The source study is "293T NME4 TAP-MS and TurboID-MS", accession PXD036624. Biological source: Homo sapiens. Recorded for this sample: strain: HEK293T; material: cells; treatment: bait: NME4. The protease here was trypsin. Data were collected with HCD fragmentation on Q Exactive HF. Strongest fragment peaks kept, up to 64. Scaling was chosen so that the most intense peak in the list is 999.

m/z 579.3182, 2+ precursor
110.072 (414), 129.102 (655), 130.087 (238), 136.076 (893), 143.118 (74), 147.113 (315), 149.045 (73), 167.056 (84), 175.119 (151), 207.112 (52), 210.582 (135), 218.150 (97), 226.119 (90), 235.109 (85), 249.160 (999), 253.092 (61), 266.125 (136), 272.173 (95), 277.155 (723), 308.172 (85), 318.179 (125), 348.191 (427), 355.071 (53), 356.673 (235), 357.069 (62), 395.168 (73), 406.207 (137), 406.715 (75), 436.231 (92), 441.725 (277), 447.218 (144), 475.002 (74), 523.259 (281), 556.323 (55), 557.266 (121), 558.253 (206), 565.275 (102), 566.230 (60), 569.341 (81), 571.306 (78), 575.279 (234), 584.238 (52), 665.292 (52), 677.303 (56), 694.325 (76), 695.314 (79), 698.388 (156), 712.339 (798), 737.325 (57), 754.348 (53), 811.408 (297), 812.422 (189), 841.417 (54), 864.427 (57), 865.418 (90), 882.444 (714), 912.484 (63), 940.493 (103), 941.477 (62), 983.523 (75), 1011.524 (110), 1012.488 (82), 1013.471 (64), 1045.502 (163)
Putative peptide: ARLEVENQAK
Confidence: probable, 90%
Calculated mass: 1156.6200 Da; Precursor error: +1.6 ppm; Share of listed intensity explained: 18%; Backbone bonds with an ion: 5 of 9; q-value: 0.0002; Protein match: Conserved oligomeric Golgi complex subunit 5 (COG5, Q9UP83); Location: 235-244; Species: Homo sapiens
Ion assignments: 129.102 y1-H2O; 130.087 y1-NH3; 147.113 y1; 218.150 y2; 406.715 b7(2+); 569.341 b5; 698.388 b6; 812.422 b7; 912.484 y8-H2O; 940.493 b8; 983.523 a9; 1011.524 b9
Probable second peptide in the scan: LYAVHQEGNK, charge 2, m/z 579.80; its peaks: 277.155 b2; 318.179 y3; 348.191 b3; 447.218 y4; 575.279 y5; 712.339 y6; 811.408 y7; 841.417 b7; 882.444 y8; 1012.488 b9; 1045.502 y9